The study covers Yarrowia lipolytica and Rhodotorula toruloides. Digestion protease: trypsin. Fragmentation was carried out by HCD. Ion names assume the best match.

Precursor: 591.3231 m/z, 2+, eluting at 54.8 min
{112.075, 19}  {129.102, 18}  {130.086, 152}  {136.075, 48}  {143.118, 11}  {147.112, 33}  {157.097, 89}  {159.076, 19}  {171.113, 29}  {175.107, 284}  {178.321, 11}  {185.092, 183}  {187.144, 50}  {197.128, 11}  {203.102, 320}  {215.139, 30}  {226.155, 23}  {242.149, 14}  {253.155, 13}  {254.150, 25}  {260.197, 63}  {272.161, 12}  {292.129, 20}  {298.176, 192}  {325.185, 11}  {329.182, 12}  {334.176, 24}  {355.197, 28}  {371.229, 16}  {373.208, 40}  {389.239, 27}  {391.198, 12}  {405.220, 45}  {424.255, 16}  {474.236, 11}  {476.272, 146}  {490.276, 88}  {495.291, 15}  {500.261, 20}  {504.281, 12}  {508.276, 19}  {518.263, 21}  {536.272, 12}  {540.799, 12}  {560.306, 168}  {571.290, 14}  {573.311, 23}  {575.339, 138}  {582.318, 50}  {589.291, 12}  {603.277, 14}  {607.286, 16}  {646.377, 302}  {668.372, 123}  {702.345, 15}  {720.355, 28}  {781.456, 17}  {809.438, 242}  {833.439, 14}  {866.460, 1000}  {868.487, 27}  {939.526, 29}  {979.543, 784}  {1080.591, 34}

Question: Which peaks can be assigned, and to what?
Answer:
  129.102 y1-H2O+
  130.086 y1-NH3+
  136.075 immonium Y
  143.118 LG-CO internal
  147.112 y1+
  171.113 LG internal
  175.107 a2+
  185.092 b2-H2O+
  187.144 TL-CO internal
  197.128 TL-H2O internal
  203.102 b2+
  215.139 TL internal
  254.150 TLG-H2O internal
  260.197 y2+
  272.161 TLG internal
  292.129 GYA internal
  298.176 b3-H2O+
  334.176 LGY internal
  355.197 b4-H2O+
  371.229 y3-H2O+
  373.208 b4+
  389.239 y3+
  391.198 GYAV internal
  405.220 y7++
  476.272 y4+
  490.276 y9++
  508.276 a5+
  518.263 b5-H2O+
  536.272 b5+
  540.799 y10++
  575.339 y5+
  582.318 parent-H2O++
  589.291 b6-H2O+
  646.377 y6+
  809.438 y7+
  866.460 y8+
  979.543 y9+
  1080.591 y10+

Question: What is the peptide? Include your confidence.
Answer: TTLGYAVSELK, firm, 99%

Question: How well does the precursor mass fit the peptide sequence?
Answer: The calculated value is m/z 591.3243, and the resulting error is -2.0 ppm.